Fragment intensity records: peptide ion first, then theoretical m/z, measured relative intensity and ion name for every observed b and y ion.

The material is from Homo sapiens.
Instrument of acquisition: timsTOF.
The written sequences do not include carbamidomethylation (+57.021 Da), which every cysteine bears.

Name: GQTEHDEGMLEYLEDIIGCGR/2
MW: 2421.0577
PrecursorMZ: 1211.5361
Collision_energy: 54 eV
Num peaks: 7
392.171 46 y3
553.237 100 b5
562.277 68 y5
675.361 41 y6
854.328 27 b8
919.430 56 y8
1390.558 20 b12

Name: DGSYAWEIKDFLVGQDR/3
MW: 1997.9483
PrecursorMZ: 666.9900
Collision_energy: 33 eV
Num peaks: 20
260.088 60 b3
418.204 43 y3
475.226 95 y4
475.241 70 y8++
494.188 88 b5
574.294 77 y5
583.262 71 b10++
595.830 88 y10++
660.351 31 y11++
680.267 54 b6
687.378 42 y6
753.391 27 y12++
788.910 57 y13++
791.383 22 b14++
809.310 68 b7
834.447 45 y7
870.441 100 y14++
949.474 56 y8
1077.569 21 y9
1319.695 8 y11

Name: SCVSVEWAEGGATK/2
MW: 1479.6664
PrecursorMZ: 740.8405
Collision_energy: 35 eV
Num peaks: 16
248.070 63 b2
248.160 100 y2
347.138 66 b3
433.241 53 y5
434.170 26 b4
562.283 54 y6
633.320 31 y7
662.281 86 b6
819.400 68 y8
848.361 27 b7
919.398 67 b8
948.442 64 y9
1047.510 43 y10
1048.440 35 b9
1134.543 68 y11
1233.611 31 y12

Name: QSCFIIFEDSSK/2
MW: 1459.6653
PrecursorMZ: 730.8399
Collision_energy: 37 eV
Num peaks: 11
321.177 31 y3
376.129 25 b3
436.204 69 y4
523.197 37 b4
565.246 65 y5
636.281 16 b5
712.315 100 y6
825.399 28 y7
938.483 9 y8
1085.551 26 y9
1332.614 9 y11

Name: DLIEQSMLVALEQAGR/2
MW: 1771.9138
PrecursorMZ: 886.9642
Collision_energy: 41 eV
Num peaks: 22
232.140 88 y2
303.178 94 y3
342.202 63 b3
431.236 29 y4
471.245 85 b4
560.279 89 y5
599.304 22 b5
673.363 75 y6
686.336 81 b6
744.400 94 y7
817.376 96 b7
843.468 68 y8
930.460 100 b8
956.552 59 y9
1029.529 59 b9
1087.593 61 y10
1100.566 44 b10
1174.625 58 y11
1213.650 26 b11
1302.683 45 y12
1342.692 30 b12
1431.726 36 y13

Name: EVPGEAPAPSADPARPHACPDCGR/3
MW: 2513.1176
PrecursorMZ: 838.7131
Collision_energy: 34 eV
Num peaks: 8
535.219 95 y9++
583.272 67 b6
697.314 100 y12++
833.862 78 y15++
882.389 99 y16++
966.434 100 y18++
1094.984 33 y21++
1143.511 76 y22++

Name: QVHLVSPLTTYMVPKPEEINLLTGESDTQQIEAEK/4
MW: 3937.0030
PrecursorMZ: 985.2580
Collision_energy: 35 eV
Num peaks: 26
347.193 43 y3
365.193 56 b3
476.235 77 y4
478.277 100 b4
574.775 98 y10++
577.346 38 b5
620.340 42 b11++
685.860 41 b12++
717.378 23 y6
718.331 42 y13++
735.395 42 b13++
774.873 42 y14++
831.415 38 y15++
845.436 16 y7
888.437 33 y16++
946.484 31 y8
1061.511 25 y9
1139.101 61 b20++
1148.543 43 y10
1195.643 36 b21++
1252.185 49 b22++
1302.709 45 b23++
1334.607 29 y12
1350.176 16 y24++
1395.741 54 b25++
1435.655 27 y13

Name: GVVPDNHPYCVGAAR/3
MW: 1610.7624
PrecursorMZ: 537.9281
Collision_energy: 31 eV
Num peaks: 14
317.193 72 y3
353.218 29 b4
374.215 26 y4
447.219 46 y8++
473.283 5 y5
515.748 53 y9++
572.769 52 y10++
630.283 55 y11++
633.314 97 y6
678.809 100 y12++
796.377 16 y7
816.400 37 b8
893.430 43 y8
1030.489 33 y9

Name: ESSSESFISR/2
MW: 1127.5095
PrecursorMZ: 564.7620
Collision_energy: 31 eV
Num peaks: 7
375.235 66 y3
522.303 49 y4
609.336 54 y5
738.378 72 y6
825.410 65 y7
912.442 45 y8
999.474 100 y9

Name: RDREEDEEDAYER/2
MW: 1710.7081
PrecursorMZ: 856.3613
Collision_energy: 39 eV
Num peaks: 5
538.262 100 y4
801.349 45 b6
911.374 31 y7
1026.401 74 y8
1537.604 8 b12

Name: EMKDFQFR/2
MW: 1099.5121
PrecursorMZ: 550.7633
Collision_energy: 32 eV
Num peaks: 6
450.246 34 y3
504.212 16 b4
597.314 48 y4
712.341 100 y5
840.436 4 y6
971.477 20 y7

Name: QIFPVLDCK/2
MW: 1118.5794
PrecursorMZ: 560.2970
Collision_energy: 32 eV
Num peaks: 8
242.150 86 b2
422.170 28 y3
535.254 100 y4
585.340 61 b5
634.323 63 y5
731.376 82 y6
878.444 70 y7
991.528 66 y8